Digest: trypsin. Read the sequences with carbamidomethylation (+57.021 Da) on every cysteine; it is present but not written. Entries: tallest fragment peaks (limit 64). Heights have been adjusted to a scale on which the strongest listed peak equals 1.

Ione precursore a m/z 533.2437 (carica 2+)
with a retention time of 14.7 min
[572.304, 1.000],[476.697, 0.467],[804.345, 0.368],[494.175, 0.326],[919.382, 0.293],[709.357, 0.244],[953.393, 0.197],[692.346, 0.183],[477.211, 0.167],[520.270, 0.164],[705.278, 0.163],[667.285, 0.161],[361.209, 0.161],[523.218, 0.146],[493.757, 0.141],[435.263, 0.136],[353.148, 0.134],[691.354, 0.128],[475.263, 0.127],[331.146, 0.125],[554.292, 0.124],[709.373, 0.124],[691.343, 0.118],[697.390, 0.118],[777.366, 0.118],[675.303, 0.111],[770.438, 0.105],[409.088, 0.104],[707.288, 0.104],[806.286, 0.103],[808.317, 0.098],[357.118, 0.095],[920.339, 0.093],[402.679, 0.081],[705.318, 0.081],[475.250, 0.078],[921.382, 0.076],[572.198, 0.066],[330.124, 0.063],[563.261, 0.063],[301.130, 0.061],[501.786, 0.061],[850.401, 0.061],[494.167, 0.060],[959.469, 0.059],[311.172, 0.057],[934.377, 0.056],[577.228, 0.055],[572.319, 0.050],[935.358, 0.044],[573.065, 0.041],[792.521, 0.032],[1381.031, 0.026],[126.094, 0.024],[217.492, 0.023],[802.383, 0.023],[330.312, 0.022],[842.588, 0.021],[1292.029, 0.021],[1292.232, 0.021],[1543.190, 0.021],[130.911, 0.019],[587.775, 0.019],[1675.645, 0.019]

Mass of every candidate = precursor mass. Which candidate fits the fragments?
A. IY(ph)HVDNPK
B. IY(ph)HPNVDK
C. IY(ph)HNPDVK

Candidate B: IY(ph)HPNVDK. How many b and y ions does each candidate match? 6 for A, 12 for B and 9 for C.

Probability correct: 99%
Annotation: 311.172 PNV internal | 353.148 b5^2+ | 357.118 b2 | 361.209 y3 | 402.679 b6^2+ | 475.250 y4 | 476.697 y7^2+ | 494.175 b3 | 554.292 y5-H2O | 572.304 y5 | 691.354 y6-H2O | 692.346 y6-NH3 | 705.278 b5 | 709.357 y6 | 804.345 b6 | 919.382 b7 | 934.377 y7-H2O | 935.358 y7-NH3